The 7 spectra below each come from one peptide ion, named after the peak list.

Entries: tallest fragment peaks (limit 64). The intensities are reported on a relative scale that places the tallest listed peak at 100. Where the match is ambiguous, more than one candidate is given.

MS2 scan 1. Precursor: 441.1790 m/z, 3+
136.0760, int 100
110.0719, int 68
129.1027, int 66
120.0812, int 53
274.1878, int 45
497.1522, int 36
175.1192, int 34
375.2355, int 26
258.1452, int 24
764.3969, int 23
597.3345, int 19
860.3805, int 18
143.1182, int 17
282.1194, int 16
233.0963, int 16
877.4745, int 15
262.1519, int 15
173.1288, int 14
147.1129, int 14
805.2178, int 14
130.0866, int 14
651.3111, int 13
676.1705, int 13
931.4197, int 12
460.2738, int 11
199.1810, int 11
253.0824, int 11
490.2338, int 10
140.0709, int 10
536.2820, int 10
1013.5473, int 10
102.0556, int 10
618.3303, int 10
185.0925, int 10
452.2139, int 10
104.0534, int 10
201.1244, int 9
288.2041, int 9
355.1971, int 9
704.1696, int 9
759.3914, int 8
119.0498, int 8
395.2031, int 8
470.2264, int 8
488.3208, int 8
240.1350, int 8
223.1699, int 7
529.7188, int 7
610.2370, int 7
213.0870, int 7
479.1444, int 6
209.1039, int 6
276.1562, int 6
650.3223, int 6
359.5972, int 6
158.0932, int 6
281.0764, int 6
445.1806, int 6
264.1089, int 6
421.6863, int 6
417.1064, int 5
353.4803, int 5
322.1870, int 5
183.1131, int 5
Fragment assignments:
ion	m/z
y1 +R	175.1192
y7	860.3805
y8 +A	931.4197
y1-NH3	158.0932
y7-H2O^2	421.6863
Imm-E	102.0556
Imm-H	110.0719
Match: TC[+57.0215]EAAC[+57.0215]SETHR (high)
Modified residues: carbamidomethylation on C2 and carbamidomethylation on C6

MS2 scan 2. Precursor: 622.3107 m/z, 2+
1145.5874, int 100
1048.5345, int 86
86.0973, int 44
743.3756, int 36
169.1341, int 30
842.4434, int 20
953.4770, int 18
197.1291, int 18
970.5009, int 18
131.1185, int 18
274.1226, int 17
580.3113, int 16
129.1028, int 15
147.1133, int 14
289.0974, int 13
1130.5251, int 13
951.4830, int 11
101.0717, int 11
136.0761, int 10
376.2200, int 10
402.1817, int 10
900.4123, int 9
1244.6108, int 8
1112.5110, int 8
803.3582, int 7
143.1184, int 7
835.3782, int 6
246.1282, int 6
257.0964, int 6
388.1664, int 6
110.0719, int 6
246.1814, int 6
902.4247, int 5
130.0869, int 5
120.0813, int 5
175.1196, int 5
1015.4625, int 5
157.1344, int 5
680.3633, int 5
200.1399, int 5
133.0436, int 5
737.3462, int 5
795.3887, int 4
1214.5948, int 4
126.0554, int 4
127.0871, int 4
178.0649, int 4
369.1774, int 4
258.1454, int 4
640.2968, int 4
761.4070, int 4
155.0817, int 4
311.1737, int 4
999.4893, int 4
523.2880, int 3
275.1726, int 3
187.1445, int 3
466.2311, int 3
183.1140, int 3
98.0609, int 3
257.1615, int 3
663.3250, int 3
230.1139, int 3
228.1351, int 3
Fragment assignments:
ion	m/z
y1 +K	147.1133
y2 +Q	275.1726
y3 +T	376.2200
y4 +F	523.2880
y5 +G	580.3113
y6 +Y	743.3756
y7 +V	842.4434
y8 +Q	970.5009
y9 +C[+57.0215]	1130.5251
b2 +IC[+57.0215]	274.1226
b3 +Q	402.1817
y1-H2O	129.1028
y1-NH3	130.0869
y2-H2O	257.1615
y2-NH3	258.1454
y8-NH3	953.4770
a2	246.1282
int. C[+57.0215]QV	388.1664
Imm-L/I	86.0973
Imm-Q	101.0717
Imm-F	120.0813
Imm-C(cam)	133.0436
Imm-Y	136.0761
Match: IC[+57.0215]QVYGFTQK (very high)
Modified residues: carbamidomethylation on C2

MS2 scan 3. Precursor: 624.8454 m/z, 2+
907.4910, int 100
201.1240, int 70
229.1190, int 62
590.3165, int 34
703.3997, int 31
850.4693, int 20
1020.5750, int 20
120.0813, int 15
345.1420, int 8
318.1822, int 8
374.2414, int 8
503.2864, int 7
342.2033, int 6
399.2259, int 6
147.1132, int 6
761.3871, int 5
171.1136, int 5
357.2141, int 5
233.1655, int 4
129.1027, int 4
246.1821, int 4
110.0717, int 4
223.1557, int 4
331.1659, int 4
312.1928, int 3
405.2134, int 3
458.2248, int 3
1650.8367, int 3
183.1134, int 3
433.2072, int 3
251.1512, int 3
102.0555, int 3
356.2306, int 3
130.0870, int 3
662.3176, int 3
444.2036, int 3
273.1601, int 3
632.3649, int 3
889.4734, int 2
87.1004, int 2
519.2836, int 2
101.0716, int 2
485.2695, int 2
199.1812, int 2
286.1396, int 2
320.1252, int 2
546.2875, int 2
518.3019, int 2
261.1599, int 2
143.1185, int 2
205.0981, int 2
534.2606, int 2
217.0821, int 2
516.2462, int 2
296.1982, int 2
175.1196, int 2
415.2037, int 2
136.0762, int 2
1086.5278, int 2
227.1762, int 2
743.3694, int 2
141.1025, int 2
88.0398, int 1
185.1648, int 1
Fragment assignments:
ion	m/z
y1 +K	147.1132
y2 +V	246.1821
y3 +Q	374.2414
y4 +E	503.2864
y5 +S	590.3165
y6 +I	703.3997
y7 +F	850.4693
y8 +G	907.4910
y9 +I	1020.5750
b2 +DL	229.1190
b3 +I	342.2033
b4 +G	399.2259
y1-H2O	129.1027
y1-NH3	130.0870
y3-H2O	356.2306
y3-NH3	357.2141
y4-H2O	485.2695
y8-H2O	889.4734
a1	88.0398
a2	201.1240
int. IG-CO	143.1185
int. IG	171.1136
int. LI-CO	199.1812
int. GF	205.0981
int. SE	217.0821
int. LI	227.1762
int. FI-CO	233.1655
int. FI	261.1599
int. IGF	318.1822
int. SEQ	345.1420
int. GFIS	405.2134
int. ISEQ	458.2248
Imm-Q	101.0716
Imm-E	102.0555
Imm-F	120.0813
Match: DLIGFISEQVK (very high)
Modified residues: none

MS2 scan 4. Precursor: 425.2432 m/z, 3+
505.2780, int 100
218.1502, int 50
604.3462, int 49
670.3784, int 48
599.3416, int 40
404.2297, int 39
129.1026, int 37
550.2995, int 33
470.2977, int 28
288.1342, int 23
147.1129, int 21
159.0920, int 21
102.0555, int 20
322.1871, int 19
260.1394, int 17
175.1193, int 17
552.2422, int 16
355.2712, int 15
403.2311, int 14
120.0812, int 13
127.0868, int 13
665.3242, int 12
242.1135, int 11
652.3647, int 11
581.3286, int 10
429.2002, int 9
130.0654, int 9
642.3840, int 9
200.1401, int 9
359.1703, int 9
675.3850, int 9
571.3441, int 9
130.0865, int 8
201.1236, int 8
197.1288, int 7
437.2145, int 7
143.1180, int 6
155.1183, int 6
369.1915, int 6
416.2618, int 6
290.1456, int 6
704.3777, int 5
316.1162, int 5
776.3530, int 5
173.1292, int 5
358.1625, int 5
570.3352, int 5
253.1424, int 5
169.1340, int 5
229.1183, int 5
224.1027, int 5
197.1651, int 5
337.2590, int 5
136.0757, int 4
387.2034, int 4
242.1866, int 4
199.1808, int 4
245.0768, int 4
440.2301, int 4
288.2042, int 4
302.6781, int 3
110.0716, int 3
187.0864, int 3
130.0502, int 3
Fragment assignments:
ion	m/z
y1 +K	147.1129
y2 +A	218.1502
y3 +W	404.2297
y4 +T	505.2780
y4^2	253.1424
y5 +V	604.3462
y5^2	302.6781
y6 +A	675.3850
b2 +KL	242.1866
b3 +I	355.2712
b4 +D	470.2977
b5 +E	599.3416
b6 +A	670.3784
y1-H2O	129.1026
y1-NH3	130.0865
y2-H2O	200.1401
y2-NH3	201.1236
y3-NH3	387.2034
b3-H2O	337.2590
b3-H2O^2	169.1340
b5-H2O	581.3286
b6-H2O	652.3647
a5	571.3441
a6	642.3840
int. ID	229.1183
int. DE	245.0768
int. TW-CO	260.1394
int. TW	288.1342
int. DEA	316.1162
int. IDE	358.1625
int. TWA	359.1703
int. IDEA	429.2002
Imm-E	102.0555
Imm-W	159.0920
Match: KLIDEAVTWAK (very high)
Modified residues: none

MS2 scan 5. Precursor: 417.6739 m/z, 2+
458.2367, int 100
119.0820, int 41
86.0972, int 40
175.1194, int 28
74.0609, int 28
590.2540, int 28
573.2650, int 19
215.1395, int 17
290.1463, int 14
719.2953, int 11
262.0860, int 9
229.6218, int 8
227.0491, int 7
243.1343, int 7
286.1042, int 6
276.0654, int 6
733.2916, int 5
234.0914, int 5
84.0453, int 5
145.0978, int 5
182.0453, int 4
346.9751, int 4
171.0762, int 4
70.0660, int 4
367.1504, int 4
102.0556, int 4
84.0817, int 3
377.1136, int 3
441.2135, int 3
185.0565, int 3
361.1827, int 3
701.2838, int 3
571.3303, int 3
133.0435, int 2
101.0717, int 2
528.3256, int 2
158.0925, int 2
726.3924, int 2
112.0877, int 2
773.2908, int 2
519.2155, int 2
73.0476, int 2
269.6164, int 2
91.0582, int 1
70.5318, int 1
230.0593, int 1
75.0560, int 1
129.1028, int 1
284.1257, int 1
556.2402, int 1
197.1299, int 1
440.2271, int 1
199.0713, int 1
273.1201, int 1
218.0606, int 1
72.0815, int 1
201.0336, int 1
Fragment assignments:
ion	m/z
y1 +R	175.1194
y2 +D	290.1463
y3 +A	361.1827
y4 +P	458.2367
y4^2	229.6218
y5 +D	573.2650
y6 +C[+57.0215]	733.2916
y6^2	367.1504
b2 +TC[+57.0215]	262.0860
b3 +D	377.1136
y1-NH3	158.0925
y2-NH3	273.1201
y4-H2O	440.2271
y4-NH3	441.2135
y5-NH3	556.2402
a1	74.0609
a2	234.0914
int. C[+57.0215]D	276.0654
int. DPA	284.1257
Imm-P	70.0660
Imm-R-NH3	112.0877
Imm-C(cam)	133.0435
Match: TC[+57.0215]DPADR (very high)
Modified residues: carbamidomethylation on C2

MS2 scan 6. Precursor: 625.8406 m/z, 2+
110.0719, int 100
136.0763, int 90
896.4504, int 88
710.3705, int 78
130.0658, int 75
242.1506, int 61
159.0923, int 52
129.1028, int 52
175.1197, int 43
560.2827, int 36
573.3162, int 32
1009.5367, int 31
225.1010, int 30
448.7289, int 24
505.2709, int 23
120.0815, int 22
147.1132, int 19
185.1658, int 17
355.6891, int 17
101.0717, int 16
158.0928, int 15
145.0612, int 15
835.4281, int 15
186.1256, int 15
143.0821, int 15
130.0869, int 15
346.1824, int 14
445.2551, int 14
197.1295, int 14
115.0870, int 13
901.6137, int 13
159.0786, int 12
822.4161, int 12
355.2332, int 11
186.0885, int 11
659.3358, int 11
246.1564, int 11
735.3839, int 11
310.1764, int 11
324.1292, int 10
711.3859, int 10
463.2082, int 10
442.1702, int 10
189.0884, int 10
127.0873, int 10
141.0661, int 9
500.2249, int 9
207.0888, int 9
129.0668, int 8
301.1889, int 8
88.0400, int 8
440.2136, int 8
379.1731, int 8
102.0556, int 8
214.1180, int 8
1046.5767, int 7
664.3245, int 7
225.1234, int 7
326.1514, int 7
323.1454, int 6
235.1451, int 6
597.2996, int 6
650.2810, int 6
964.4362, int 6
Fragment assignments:
ion	m/z
y1 +R	175.1197
y4 +GGG	346.1824
y5 +V	445.2551
y6 +Q	573.3162
y7 +H	710.3705
y7^2	355.6891
y8 +W	896.4504
y8^2	448.7289
y9 +L	1009.5367
y9^2	505.2709
b2 +AA	143.0821
b3 +V	242.1506
b4 +L	355.2332
y1-NH3	158.0928
y8-NH3^2	440.2136
a2	115.0870
int. VGG	214.1180
Imm-Q	101.0717
Imm-H	110.0719
Imm-W	159.0923
Match: AAVLWHQVGGGR (very high)
Modified residues: none

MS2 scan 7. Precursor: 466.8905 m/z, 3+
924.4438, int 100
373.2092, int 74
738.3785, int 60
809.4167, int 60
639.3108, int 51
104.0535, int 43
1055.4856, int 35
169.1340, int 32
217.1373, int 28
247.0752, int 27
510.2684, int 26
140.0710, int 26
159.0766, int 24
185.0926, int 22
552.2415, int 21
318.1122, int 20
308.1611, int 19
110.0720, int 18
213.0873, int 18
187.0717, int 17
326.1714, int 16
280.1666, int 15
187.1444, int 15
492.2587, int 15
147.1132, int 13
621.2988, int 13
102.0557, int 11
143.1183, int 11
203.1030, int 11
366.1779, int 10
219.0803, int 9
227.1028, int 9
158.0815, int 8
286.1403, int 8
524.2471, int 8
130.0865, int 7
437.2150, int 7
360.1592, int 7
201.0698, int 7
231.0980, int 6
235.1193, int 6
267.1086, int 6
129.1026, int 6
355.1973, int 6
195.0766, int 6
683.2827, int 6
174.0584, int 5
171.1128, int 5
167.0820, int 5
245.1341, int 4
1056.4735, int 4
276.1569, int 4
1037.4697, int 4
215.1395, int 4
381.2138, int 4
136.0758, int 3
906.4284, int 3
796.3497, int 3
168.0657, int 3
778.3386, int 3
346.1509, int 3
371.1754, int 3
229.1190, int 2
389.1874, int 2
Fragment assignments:
ion	m/z
y1 +K	147.1132
y2 +E	276.1569
y3 +P	373.2092
y4 +H	510.2684
y5 +E	639.3108
y6 +V	738.3785
y7 +A	809.4167
y8 +D	924.4438
y9 +M	1055.4856
b2 +ET	231.0980
y1-H2O	129.1026
y1-NH3	130.0865
y3-H2O	355.1973
y4-H2O	492.2587
y5-H2O	621.2988
y8-H2O	906.4284
y9-H2O	1037.4697
b2-H2O	213.0873
b3-H2O	326.1714
a1	102.0557
a2	203.1030
int. AV-CO	143.1183
int. DA-CO	159.0766
int. AV	171.1128
int. DA	187.0717
int. TL-CO	187.1444
int. TL	215.1395
int. LM-CO	217.1373
int. MD-CO	219.0803
int. PE	227.1028
int. VE	229.1190
int. HP	235.1193
int. LM	245.1341
int. MD	247.0752
int. EH	267.1086
int. DAV	286.1403
int. MDA	318.1122
int. LMD	360.1592
int. VEH	366.1779
int. AVEH	437.2150
Imm-M	104.0535
Imm-H	110.0720
Match: ETLMDAVEHPEK (very high)
Modified residues: none

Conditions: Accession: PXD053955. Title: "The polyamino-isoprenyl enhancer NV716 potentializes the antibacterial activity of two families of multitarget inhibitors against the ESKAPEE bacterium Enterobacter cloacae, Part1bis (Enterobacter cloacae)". Organism of origin: Enterobacter cloacae. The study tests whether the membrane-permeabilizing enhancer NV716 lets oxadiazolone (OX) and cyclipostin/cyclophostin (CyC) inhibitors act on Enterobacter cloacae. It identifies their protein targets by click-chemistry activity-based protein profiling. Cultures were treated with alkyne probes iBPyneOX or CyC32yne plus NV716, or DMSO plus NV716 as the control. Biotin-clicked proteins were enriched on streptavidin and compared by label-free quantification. The digestion used trypsin. Data acquired on Q Exactive Plus. These are deconvoluted peaks, so an ion of higher charge, the precursor included, can appear at its 1+ m/z.